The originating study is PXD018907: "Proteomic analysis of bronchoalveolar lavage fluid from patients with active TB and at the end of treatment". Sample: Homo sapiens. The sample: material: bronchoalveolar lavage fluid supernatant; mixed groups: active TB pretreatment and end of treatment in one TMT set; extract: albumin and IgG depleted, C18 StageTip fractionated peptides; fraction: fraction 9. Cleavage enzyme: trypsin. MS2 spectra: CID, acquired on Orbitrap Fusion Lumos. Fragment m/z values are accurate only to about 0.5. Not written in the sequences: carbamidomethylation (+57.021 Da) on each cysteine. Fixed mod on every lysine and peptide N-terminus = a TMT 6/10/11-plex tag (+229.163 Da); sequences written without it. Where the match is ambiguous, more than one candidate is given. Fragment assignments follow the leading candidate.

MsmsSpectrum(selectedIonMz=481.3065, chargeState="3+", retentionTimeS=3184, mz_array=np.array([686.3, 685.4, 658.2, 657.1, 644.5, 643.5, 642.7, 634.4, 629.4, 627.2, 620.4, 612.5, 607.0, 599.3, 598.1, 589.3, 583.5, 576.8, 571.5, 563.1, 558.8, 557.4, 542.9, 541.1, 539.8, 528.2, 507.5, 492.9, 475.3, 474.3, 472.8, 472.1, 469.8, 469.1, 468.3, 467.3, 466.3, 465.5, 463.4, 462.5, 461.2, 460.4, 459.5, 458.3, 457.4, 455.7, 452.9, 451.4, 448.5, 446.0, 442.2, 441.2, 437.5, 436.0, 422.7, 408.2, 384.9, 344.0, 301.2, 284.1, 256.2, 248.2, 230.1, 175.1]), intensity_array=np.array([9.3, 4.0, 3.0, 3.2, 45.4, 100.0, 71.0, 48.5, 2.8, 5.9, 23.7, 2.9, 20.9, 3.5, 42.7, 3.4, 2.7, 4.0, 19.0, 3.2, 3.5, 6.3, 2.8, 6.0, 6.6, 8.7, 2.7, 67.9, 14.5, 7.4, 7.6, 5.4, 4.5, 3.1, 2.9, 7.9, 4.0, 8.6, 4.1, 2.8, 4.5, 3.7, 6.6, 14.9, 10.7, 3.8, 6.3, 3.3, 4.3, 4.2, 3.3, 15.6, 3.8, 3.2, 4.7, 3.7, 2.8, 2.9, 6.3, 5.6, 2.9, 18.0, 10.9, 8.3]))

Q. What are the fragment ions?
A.
y(1): 175.1
y(3): 458.3
y(8)++: 571.5
b(1): 301.2
b(3): 457.4
b(4): 528.2
b(6)++: 492.9
b(8)++: 634.4
y(3)-NH3: 441.2
parent-H2O+++: 475.3
y(3)-NH3 isotope: 442.2

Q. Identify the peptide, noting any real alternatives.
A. AGVAVKPWR
Reliability: near certain
Next best: none in contention

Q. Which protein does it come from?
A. IgGFc-binding protein (FCGBP, Q9Y6R7), residues 5104 to 5112.

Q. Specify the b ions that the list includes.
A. b1, b3, b4, b6 and b8.

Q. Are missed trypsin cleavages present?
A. Zero.

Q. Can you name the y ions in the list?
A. y1, y3 and y8.